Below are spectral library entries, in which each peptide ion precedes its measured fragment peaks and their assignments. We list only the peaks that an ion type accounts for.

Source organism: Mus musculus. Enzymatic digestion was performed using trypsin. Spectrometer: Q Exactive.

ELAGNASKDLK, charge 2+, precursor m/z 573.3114
84.08 3 K-17 immonium
86.10 3 L/I immonium
102.06 1 a1
129.07 1 AG internal
129.10 6 y1-18
130.09 2 y1-17
147.11 5 y1
215.14 33 a2
225.12 4 b2-18
242.19 2 y2-18
243.11 5 AGN internal
243.13 10 b2
260.20 19 y2
296.16 4 b3-18
314.14 3 AGNA internal
330.14 1 GNAS internal
331.16 3 SKD internal
375.22 7 y3
388.22 1 y7^2
402.20 2 ASKD internal
416.73 5 y8^2
444.25 3 SKDL internal
452.25 9 y9^2
467.22 3 b5-18
503.32 9 y4
508.78 3 y10^2
538.26 9 b6-18
564.30 9 p-18^2
590.35 23 y5
626.29 8 b7-17
661.39 26 y6
775.43 21 y7
815.42 18 y8-17
832.45 56 y8
868.41 20 b9-18
886.43 16 b9
903.49 100 y9
ID confidence: secure